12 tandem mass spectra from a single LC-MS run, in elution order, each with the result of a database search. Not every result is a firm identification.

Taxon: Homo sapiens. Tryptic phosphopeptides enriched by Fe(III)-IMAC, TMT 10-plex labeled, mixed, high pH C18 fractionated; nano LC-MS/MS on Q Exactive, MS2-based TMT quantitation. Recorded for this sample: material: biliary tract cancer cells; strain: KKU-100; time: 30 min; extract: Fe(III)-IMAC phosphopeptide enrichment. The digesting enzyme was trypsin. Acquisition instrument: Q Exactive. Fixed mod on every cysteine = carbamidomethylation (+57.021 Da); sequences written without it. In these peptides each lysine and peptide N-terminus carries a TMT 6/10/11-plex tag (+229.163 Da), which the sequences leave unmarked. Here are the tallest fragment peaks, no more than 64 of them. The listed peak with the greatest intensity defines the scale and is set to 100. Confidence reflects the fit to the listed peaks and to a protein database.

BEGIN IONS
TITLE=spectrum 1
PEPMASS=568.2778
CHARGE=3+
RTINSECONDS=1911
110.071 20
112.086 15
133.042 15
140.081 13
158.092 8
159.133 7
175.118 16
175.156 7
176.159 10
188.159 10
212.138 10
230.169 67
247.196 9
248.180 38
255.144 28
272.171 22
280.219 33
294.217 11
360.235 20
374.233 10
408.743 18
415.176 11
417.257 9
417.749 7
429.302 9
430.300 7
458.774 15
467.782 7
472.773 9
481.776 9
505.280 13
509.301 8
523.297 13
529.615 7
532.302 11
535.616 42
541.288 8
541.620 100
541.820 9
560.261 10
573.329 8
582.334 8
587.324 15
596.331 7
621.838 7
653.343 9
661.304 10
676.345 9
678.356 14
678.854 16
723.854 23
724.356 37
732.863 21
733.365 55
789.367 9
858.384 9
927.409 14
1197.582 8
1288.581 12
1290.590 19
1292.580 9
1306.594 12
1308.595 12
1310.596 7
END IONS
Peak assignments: {"imm R-NH3": 112.086, "imm C(cam)": 133.042, "y1-NH3": 158.092, "y1": 175.118, "tag ion": 230.169, "y2-NH3": 255.144, "y2": 272.171, "b1²⁺": 294.217, "b2²⁺": 374.233, "b3-H3PO4²⁺": 408.743, "y3-NH3": 415.176, "b4-H3PO4²⁺": 472.773, "b5-H3PO4²⁺": 523.297, "p-H3PO4³⁺": 535.616, "y4": 560.261, "b6-H3PO4²⁺": 587.324, "y5": 661.304, "y6": 789.367, "y7-H3PO4": 858.384}
Shortlist:
1) KCS[Phospho]QTQCPR: 98%
Mods: phosphorylation on S3 | Formula: C60[13C]8H118N19[15N]2O23PS2 | Error: +1.1 ppm | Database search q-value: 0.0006

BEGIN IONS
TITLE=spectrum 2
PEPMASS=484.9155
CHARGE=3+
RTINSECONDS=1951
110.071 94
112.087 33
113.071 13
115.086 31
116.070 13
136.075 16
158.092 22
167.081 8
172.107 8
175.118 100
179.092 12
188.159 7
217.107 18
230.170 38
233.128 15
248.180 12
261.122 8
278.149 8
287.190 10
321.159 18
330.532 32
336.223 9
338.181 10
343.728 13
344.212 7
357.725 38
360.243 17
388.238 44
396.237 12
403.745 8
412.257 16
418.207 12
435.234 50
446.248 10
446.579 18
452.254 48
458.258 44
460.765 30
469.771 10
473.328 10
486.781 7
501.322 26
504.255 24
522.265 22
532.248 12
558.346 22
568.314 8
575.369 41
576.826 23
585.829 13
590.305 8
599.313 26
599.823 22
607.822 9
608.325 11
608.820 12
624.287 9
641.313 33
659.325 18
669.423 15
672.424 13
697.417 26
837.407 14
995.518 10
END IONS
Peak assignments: {"imm H": 110.071, "imm R-NH3": 112.087, "imm Y": 136.075, "y1-NH3": 158.092, "y1": 175.118, "tag ion": 230.170, "int. PY-CO": 233.128, "int. PY": 261.122, "b1": 287.190, "y2-NH3": 321.159, "y2": 338.181, "b5²⁺": 357.725, "a2": 360.243, "b2": 388.238, "y3-NH3": 418.207, "y3": 435.234, "p-H3PO4³⁺": 452.254, "b7-H3PO4²⁺": 460.765, "a3": 473.328, "b3": 501.322, "y4-H3PO4": 504.255, "b4": 558.346, "y5-H3PO4": 641.313, "b5-NH3": 697.417}
Shortlist:
1) GTLGRHS[Phospho]PYR: 99%
Mods: phosphorylation on S7 | Formula: C57[13C]4H99N19[15N]O19P | Error: +0.6 ppm

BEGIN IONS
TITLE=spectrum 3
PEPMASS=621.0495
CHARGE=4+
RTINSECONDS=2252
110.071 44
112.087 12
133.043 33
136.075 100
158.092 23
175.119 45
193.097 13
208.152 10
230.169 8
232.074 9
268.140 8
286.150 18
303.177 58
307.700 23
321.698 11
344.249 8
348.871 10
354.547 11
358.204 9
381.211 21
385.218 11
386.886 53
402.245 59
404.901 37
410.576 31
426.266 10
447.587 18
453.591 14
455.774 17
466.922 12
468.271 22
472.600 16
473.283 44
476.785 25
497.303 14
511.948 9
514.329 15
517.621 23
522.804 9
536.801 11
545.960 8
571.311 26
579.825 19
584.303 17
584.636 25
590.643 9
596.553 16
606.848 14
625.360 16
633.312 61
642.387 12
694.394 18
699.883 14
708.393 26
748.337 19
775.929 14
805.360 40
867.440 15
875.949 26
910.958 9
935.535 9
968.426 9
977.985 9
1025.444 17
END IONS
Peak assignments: {"imm H": 110.071, "imm R-NH3": 112.087, "imm C(cam)": 133.043, "imm Y": 136.075, "y1-NH3": 158.092, "y1": 175.119, "tag ion": 230.169, "int. CA": 232.074, "y3-NH3": 286.150, "y3": 303.177, "b4²⁺": 321.698, "y4-NH3": 385.218, "y4": 402.245, "b2-NH3": 426.266, "b7-NH3²⁺": 468.271, "y5": 473.283, "b7²⁺": 476.785, "b3-NH3": 497.303, "b3": 514.329, "b8-NH3²⁺": 536.801, "b9-H3PO4²⁺": 579.825, "p-H3PO4⁴⁺": 596.553, "b4-NH3": 625.360, "y6": 633.312, "b4": 642.387, "b12-H3PO4²⁺": 708.393, "y7": 748.337, "y8": 805.360, "b15-H3PO4²⁺": 875.949, "b7-NH3": 935.535, "y9": 968.426, "y10": 1025.444}
Shortlist:
1) RGAQPGRHS[Phospho]VTGYGDCAVGAR: 95%
Mods: phosphorylation on S9 | Formula: C96[13C]4H163N35[15N]O34PS | Error: -0.3 ppm | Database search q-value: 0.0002

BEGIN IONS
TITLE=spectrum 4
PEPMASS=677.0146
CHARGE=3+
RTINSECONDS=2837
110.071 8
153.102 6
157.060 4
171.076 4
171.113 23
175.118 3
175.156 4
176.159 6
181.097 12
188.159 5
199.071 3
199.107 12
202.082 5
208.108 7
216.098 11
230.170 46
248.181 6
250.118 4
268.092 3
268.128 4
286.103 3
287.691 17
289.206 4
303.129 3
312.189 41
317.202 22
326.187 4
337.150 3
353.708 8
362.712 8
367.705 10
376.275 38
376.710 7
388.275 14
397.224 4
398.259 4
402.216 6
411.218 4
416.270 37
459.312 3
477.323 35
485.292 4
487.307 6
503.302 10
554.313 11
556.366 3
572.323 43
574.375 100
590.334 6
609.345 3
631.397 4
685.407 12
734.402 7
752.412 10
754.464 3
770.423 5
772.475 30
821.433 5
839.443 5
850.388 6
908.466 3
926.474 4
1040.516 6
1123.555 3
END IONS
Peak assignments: {"int. PT-CO": 171.113, "int. PT-H2O": 181.097, "int. PT": 199.107, "int. SN": 202.082, "int. NT": 216.098, "tag ion": 230.170, "y3²⁺": 287.691, "a1": 289.206, "int. SNT": 303.129, "b1": 317.202, "y1": 376.275, "a2": 388.275, "b2-H2O": 398.259, "b2": 416.270, "y2-H2O": 459.312, "y2": 477.323, "b3-H2O": 485.292, "b3": 503.302, "y3-H2O": 556.366, "b4-H3PO4": 572.323, "y3": 574.375, "y5-H2O": 754.464, "b6-H3PO4": 770.423, "y5": 772.475, "b6-H2O": 850.388}
Shortlist:
1) SVSS[Phospho]PTSSNTPTPTK: 75%
2) SVSSPT[Phospho]SSNTPTPTK: 25%
Positional isomers that this scan does not fully resolve.

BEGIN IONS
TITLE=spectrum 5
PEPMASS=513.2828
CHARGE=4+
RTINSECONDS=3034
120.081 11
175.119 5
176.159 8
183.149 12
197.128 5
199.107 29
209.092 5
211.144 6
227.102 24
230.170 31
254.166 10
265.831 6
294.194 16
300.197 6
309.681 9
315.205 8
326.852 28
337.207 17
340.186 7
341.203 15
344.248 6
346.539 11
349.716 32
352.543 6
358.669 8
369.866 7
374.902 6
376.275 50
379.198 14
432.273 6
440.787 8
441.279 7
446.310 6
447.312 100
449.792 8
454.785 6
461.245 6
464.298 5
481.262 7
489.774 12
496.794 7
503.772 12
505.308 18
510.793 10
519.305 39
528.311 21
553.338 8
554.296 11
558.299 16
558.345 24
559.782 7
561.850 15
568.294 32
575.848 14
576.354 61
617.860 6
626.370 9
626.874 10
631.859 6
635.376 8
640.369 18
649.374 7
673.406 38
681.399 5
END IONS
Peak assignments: {"int. PL-CO": 183.149, "int. EP-CO": 199.107, "int. EP-H2O": 209.092, "int. PL": 211.144, "int. EP": 227.102, "tag ion": 230.170, "b3²⁺": 315.205, "y4²⁺": 337.207, "int. PLE": 340.186, "b4-H3PO4²⁺": 349.716, "y1": 376.275, "b7³⁺": 379.198, "y2": 447.312, "b6-H3PO4²⁺": 454.785, "b6²⁺": 503.772, "b7-H3PO4²⁺": 519.305, "y3-H2O": 558.345, "b7-NH3²⁺": 559.782, "b7²⁺": 568.294, "b8-H3PO4²⁺": 575.848, "y3": 576.354, "b9-H3PO4²⁺": 640.369, "y4": 673.406}
Shortlist:
1) RSRS[Phospho]PLELEPEAK: 95%
Mods: phosphorylation on S4 | Formula: C80[13C]8H151N22[15N]2O29P | Error: -0.2 ppm | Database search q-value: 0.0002

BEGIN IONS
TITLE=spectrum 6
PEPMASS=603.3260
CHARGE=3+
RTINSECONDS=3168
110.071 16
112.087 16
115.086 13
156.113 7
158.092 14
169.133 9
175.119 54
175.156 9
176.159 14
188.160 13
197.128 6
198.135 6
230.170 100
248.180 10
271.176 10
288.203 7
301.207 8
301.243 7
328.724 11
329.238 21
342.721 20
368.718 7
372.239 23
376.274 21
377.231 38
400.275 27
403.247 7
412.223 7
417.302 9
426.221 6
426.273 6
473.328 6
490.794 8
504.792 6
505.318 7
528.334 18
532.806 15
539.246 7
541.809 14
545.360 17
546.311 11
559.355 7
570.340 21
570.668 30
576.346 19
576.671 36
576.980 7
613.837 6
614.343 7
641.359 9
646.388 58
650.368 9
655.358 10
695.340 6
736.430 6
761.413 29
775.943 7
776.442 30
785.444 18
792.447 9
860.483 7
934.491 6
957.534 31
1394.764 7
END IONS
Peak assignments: {"imm R-NH3": 112.087, "y1-NH3": 158.092, "int. PV-CO": 169.133, "y1": 175.119, "int. PV": 197.128, "tag ion": 230.170, "y2-NH3": 271.176, "y2": 288.203, "a1": 301.243, "b1": 329.238, "b4²⁺": 342.721, "b5-H3PO4²⁺": 377.231, "b2": 400.275, "b5²⁺": 426.221, "b3": 528.334, "b8-H3PO4²⁺": 532.806, "y5": 559.355, "p-H3PO4³⁺": 570.668, "y6": 646.388, "b11-H3PO4²⁺": 655.358, "b11-H2O²⁺": 695.340, "y7": 761.413, "y8": 860.483, "y9": 957.534}
Shortlist:
1) VAQRS[Phospho]PVDSGTILR: 99%
Mods: phosphorylation on S5 | Formula: C71[13C]4H132N22[15N]O26P | Error: +0.3 ppm | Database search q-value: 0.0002

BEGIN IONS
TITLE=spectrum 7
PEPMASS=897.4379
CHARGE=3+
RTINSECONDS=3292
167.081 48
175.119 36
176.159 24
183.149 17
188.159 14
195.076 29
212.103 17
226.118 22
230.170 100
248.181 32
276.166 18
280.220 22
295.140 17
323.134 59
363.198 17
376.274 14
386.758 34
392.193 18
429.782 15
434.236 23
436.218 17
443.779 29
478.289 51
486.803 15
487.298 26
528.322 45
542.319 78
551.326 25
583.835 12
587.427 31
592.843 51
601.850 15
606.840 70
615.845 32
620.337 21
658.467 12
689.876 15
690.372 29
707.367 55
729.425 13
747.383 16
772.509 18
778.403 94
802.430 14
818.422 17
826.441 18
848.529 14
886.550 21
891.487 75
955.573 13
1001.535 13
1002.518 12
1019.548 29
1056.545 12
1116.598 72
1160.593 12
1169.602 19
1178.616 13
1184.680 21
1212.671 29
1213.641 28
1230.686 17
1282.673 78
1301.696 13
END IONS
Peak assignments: {"y1": 175.119, "int. PQ": 226.118, "tag ion": 230.170, "y2": 276.166, "y3": 363.198, "b3²⁺": 386.758, "y4": 434.236, "b4²⁺": 443.779, "b5-H3PO4²⁺": 478.289, "b6-H3PO4²⁺": 542.319, "b1": 587.427, "b7-H3PO4²⁺": 606.840, "y6": 620.337, "b2": 658.467, "y7": 707.367, "b3": 772.509, "y8": 778.403, "b4": 886.550, "y9": 891.487, "b5-H3PO4": 955.573, "y10-H2O": 1001.535, "y10-NH3": 1002.518, "y10": 1019.548, "y11": 1116.598, "b7-H3PO4": 1212.671, "y13-H3PO4": 1282.673}
Shortlist:
1) KANNS[Phospho]QEPS[Phospho]PQLASSVASTR: 99%
Mods: phosphorylation on S5 and phosphorylation on S9 | Formula: C100[13C]8H184N30[15N]2O43P2 | Error: +1.5 ppm | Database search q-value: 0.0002

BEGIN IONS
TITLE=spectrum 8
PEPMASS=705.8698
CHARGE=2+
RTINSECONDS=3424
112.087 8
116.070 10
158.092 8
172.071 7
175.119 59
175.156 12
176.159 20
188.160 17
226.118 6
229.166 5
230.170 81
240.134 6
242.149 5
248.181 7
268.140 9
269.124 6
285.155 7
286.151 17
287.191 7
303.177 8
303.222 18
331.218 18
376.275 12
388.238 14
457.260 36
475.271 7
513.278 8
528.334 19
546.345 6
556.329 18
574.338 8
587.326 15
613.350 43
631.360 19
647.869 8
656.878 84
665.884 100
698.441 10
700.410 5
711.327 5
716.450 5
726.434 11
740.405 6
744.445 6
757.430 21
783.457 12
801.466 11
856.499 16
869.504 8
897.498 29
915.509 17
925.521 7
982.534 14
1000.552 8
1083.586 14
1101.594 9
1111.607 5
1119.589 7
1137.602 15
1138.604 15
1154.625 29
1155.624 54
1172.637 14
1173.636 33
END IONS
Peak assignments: {"imm R-NH3": 112.087, "y1-NH3": 158.092, "int. GN": 172.071, "y1": 175.119, "tag ion": 230.170, "int. LQ": 242.149, "int. IGN": 285.155, "y2-NH3": 286.151, "y2": 303.177, "a1": 303.222, "b1": 331.218, "b2": 388.238, "b3-H3PO4": 457.260, "y4-NH3": 513.278, "b4-H3PO4": 556.329, "y5": 587.326, "b5-H3PO4": 613.350, "p-H3PO4²⁺": 656.878, "y6": 700.410, "b5": 711.327, "b6-H3PO4": 726.434, "y7-NH3": 740.405, "y7": 757.430, "b7-H3PO4": 783.457, "y8": 856.499, "b8-H3PO4": 897.498, "y9-H3PO4": 925.521, "y10-H3PO4": 982.534}
Shortlist:
1) TGS[Phospho]VGIGNLQR: 99%
Mods: phosphorylation on S3 | Formula: C53[13C]4H101N17[15N]O21P | Error: +1.4 ppm

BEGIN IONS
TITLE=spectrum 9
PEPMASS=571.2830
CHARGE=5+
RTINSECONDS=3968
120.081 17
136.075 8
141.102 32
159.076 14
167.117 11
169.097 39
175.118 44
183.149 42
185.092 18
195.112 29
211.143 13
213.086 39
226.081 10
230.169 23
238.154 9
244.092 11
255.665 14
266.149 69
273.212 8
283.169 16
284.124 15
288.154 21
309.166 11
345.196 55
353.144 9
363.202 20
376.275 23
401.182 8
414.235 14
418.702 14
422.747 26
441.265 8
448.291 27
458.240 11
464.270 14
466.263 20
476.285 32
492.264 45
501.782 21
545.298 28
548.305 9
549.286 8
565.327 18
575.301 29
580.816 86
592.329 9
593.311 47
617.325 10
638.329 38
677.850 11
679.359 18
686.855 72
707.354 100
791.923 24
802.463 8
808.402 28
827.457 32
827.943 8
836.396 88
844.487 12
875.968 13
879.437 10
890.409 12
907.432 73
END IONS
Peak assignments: {"imm F": 120.081, "int. AP-CO": 141.102, "int. AS": 159.076, "int. PP-CO": 167.117, "int. AP": 169.097, "y1": 175.118, "int. PL-CO": 183.149, "int. SP": 185.092, "int. PP": 195.112, "int. PL": 211.143, "int. PD": 213.086, "int. NE-H2O": 226.081, "tag ion": 230.169, "int. NE": 244.092, "int. APP": 266.149, "y4²⁺": 283.169, "int. PDA": 284.124, "b1": 345.196, "int. PPAP": 363.202, "y7-H3PO4²⁺": 422.747, "a2": 464.270, "y8-H3PO4²⁺": 466.263, "int. PPAPL": 476.285, "b2": 492.264, "y9-H3PO4²⁺": 501.782, "y10-H3PO4²⁺": 545.298, "y4-NH3": 548.305, "y4": 565.327, "b3-H2O": 575.301, "y11-H3PO4²⁺": 580.816, "b3": 593.311, "y12-H3PO4²⁺": 638.329, "a4": 679.359, "y13-H3PO4²⁺": 686.855, "b4": 707.354, "y15-H3PO4²⁺": 791.923, "a5": 808.402, "b5": 836.396, "y7-H3PO4": 844.487, "y17-H3PO4²⁺": 875.968, "a6": 879.437, "b6-NH3": 890.409, "b6": 907.432}
Shortlist:
1) DFTNEAPPAPLPDASASPLS[Phospho]PHRR: 98%
Mods: phosphorylation on S20 | Formula: C119[13C]4H192N34[15N]O41P | Error: -2.5 ppm

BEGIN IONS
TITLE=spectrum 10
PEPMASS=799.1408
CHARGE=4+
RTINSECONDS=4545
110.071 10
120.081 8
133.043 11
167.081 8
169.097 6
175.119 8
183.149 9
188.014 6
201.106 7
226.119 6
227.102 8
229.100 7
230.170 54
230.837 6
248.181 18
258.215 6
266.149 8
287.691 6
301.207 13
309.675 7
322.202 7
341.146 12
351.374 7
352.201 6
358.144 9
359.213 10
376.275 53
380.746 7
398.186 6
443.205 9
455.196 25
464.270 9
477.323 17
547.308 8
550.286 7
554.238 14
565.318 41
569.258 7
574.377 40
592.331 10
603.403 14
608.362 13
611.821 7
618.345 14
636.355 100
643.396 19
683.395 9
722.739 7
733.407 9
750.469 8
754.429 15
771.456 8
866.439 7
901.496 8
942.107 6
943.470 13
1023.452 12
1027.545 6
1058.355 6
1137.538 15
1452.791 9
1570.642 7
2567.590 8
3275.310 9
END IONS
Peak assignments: {"imm C(cam)": 133.043, "int. AP": 169.097, "int. PM-CO": 201.106, "int. QP": 226.119, "int. EP": 227.102, "int. PM": 229.100, "tag ion": 230.170, "int. APP": 266.149, "y3²⁺": 287.691, "b1": 301.207, "y4-H3PO4²⁺": 322.202, "int. PEN": 341.146, "int. PME": 358.144, "y1": 376.275, "int. PPME": 455.196, "b2": 464.270, "y2": 477.323, "b3-H2O": 547.308, "int. PPACQ": 554.238, "b3": 565.318, "int. PENLD": 569.258, "y3": 574.377, "a4": 608.362, "b4-H2O": 618.345, "b4": 636.355, "y4-H3PO4": 643.396, "b5": 733.407, "y5-H3PO4": 771.456, "b7": 901.496, "y11-H3PO4": 1452.791}
Shortlist:
1) AYTAPPACQPPMEPENLDLQS[Phospho]PTK: 99%
Mods: phosphorylation on S21 | Formula: C131[13C]8H220N31[15N]2O46PS2 | Error: +2.0 ppm | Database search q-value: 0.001

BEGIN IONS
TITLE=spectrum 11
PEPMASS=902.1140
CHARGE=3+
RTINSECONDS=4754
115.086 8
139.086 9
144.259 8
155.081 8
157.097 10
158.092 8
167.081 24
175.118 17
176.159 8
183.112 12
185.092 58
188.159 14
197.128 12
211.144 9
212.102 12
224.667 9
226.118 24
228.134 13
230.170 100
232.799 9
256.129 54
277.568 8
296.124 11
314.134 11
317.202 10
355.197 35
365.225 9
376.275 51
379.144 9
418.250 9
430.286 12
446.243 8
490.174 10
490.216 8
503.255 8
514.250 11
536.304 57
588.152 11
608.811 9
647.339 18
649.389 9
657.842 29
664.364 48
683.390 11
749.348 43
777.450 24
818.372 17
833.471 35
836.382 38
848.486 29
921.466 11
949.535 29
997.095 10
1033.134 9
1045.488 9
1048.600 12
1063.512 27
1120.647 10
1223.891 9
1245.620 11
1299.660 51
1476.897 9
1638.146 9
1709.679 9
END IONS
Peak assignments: {"int. LGG": 228.134, "tag ion": 230.170, "int. PSE-H2O": 296.124, "int. PSE": 314.134, "b1": 317.202, "y1": 376.275, "a2": 418.250, "b2": 446.243, "int. PSEVT": 514.250, "y2": 536.304, "y3-NH3": 647.339, "y3": 664.364, "b5": 749.348, "y4": 777.450, "b6-H2O": 818.372, "b6": 836.382, "y5": 848.486, "y6": 949.535, "b9-H2O": 1045.488, "y7": 1048.600, "b9": 1063.512, "b11-H3PO4": 1245.620}
Shortlist:
1) SESTDSLGGLS[Phospho]PSEVTAIQCK: 90%
2) SESTDSLGGLSPS[Phospho]EVTAIQCK: 5%
Positional isomers that this scan does not fully resolve.
Mods: phosphorylation on S11 | Formula: C104[13C]8H189N26[15N]2O44PS | Error: +4.5 ppm | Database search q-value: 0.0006

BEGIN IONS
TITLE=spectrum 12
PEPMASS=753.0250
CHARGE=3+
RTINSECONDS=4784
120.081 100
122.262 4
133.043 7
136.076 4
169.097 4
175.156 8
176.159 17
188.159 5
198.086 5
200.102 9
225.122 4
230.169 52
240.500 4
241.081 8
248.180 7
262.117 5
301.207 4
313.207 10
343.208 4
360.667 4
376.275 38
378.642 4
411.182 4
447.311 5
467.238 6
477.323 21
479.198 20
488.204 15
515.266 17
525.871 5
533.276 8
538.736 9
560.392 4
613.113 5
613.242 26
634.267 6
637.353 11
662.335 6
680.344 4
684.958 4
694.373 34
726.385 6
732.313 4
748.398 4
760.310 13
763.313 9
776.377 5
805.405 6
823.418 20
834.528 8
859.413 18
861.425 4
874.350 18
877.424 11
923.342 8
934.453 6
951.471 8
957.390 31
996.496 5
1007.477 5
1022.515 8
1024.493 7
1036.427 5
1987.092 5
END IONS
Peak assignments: {"imm F": 120.081, "imm C(cam)": 133.043, "int. AQ": 200.102, "tag ion": 230.169, "int. FN": 262.117, "y1": 376.275, "b1": 411.182, "y6-H2O²⁺": 467.238, "y2": 477.323, "b3-H3PO4": 515.266, "b3": 613.242, "y3": 637.353, "b4-H3PO4": 662.335, "y4": 694.373, "a4": 732.313, "b4": 760.310, "b5-H3PO4": 776.377, "y5-H2O": 805.405, "y5": 823.418, "b5": 874.350, "b6-H3PO4": 877.424, "y6-NH3": 934.453, "y6": 951.471, "b6-H2O": 957.390, "y7": 1022.515, "b7-H3PO4": 1024.493}
Shortlist:
1) T[Phospho]SDFNTFLAQEGCTK: 80%
2) TS[Phospho]DFNTFLAQEGCTK: 15%
Positional isomers that this scan does not fully resolve.